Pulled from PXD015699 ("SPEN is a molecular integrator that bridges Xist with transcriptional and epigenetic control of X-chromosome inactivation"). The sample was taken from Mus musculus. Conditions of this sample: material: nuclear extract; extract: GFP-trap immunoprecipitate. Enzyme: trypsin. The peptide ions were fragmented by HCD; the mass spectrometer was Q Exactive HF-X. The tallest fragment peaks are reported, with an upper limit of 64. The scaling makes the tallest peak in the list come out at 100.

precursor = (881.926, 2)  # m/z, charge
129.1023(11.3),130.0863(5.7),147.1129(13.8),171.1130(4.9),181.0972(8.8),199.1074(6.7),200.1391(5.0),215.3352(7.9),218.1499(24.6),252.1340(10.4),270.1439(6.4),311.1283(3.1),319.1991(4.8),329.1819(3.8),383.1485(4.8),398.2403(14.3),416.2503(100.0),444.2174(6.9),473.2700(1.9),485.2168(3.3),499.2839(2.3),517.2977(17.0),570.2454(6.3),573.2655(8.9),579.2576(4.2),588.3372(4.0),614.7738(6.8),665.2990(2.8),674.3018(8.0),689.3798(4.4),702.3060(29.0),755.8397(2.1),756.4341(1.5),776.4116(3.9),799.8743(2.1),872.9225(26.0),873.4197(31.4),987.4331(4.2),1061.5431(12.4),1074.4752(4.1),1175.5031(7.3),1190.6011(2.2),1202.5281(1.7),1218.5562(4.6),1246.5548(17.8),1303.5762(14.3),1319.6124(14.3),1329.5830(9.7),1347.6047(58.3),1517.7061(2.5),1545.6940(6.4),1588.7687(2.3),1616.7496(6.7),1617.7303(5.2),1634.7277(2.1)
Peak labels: 129.1023 y1-H2O+, 130.0863 y1-NH3+, 147.1129 y1+, 171.1130 int. TP-CO, 181.0972 int. TP-H2O, 199.1074 int. TP, 200.1391 y2-H2O+, 218.1499 y2+, 252.1340 int. ATP-H2O, 270.1439 int. ATP, 319.1991 y3+, 398.2403 y4-H2O+, 416.2503 y4+, 444.2174 b4+, 485.2168 b9-H2O++, 499.2839 y5-H2O+, 517.2977 y5+, 573.2655 b5+, 579.2576 b11-H2O++, 588.3372 y6+, 614.7738 b12-H2O++, 665.2990 b13-H2O++, 674.3018 b13++, 689.3798 y7+, 702.3060 b6+, 776.4116 y8+, 799.8743 b16-H2O++, 872.9225 precursor-H2O++, 873.4197 precursor-NH3++, 987.4331 b9+, 1061.5431 y11+, 1074.4752 b10+, 1175.5031 b11+, 1190.6011 y12+, 1218.5562 a12+, 1246.5548 b12+, 1319.6124 y13+, 1329.5830 b13-H2O+, 1347.6047 b13+, 1517.7061 a15+, 1545.6940 b15+, 1616.7496 b16+
Putative peptide: RSAEEEPSTSTATPTAK - confident, 99%
Modifications: none
Chemical formula: C71H119N21O31
Protein: RING-type E3 ubiquitin-protein ligase PPIL2 (Ppil2, Q9D787)
Location: 492-508
Neutral mass: 1761.837 Da
Order not shown by the fragments: R1-E4, P7-T9